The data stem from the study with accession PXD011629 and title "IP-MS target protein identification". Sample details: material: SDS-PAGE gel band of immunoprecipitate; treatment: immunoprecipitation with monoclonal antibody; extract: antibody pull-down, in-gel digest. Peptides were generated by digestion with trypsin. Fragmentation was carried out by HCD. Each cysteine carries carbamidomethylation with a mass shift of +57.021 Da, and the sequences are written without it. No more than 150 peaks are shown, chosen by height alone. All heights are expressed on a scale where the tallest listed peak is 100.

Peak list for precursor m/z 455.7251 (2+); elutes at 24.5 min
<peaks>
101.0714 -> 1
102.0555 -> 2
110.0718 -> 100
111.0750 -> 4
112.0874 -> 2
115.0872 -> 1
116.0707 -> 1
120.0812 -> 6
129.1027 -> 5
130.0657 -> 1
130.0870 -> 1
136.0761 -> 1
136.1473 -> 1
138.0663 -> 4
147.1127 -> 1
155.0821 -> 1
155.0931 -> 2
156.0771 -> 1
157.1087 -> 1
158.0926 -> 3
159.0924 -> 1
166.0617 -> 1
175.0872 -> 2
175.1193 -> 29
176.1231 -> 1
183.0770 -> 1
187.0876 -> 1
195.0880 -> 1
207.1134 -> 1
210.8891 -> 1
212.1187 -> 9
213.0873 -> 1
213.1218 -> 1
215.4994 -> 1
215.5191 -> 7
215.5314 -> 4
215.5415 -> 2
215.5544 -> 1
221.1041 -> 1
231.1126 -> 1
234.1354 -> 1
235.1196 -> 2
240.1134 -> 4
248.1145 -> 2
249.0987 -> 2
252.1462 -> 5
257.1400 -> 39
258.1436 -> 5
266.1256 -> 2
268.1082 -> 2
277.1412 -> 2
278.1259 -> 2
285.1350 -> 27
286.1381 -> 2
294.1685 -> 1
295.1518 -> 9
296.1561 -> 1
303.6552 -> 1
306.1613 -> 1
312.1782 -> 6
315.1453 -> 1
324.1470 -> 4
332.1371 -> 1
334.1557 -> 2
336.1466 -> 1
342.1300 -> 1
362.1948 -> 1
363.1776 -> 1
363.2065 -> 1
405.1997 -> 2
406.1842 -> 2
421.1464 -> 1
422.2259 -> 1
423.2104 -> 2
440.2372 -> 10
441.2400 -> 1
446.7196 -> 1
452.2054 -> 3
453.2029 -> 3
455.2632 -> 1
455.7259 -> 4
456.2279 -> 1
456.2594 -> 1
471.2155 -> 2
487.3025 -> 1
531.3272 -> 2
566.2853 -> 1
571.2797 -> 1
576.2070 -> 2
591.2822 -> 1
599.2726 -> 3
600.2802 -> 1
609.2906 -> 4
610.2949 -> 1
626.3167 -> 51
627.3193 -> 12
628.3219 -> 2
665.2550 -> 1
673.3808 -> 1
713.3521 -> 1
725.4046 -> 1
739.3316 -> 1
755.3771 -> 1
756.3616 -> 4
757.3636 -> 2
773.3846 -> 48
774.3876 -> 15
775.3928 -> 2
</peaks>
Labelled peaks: 175.1193 = y1; 312.1782 = y2; 773.3846 = y6; 294.1685 = b2; 599.2726 = b5; 157.1087 = y1-H2O; 158.0926 = y1-NH3; 295.1518 = y2-NH3; 755.3771 = y6-H2O; 756.3616 = y6-NH3; 277.1412 = b2-NH3; 571.2797 = a5; 446.7196 = parent-H2O^2; 455.7259 = parent^2; 110.0718 = immonium H; 112.0874 = immonium R-NH3; 111.0750 = immonium H+i; 176.1231 = y1+i; 296.1561 = y2-NH3+i; 456.2279 = parent^2+i; 600.2802 = b5+i; 757.3636 = y6-NH3+i; 774.3876 = y6+i; 775.3928 = y6+2i
Leading candidate: HRM[+15.9949]GTHR (strong)
Chemical formula: C35H59N17O10S; Calculated monoisotopic mass: 909.4352 Da; Protein's organism: Homo sapiens; Measured neutral mass: 909.436 Da; Order taken from the database: M3-T5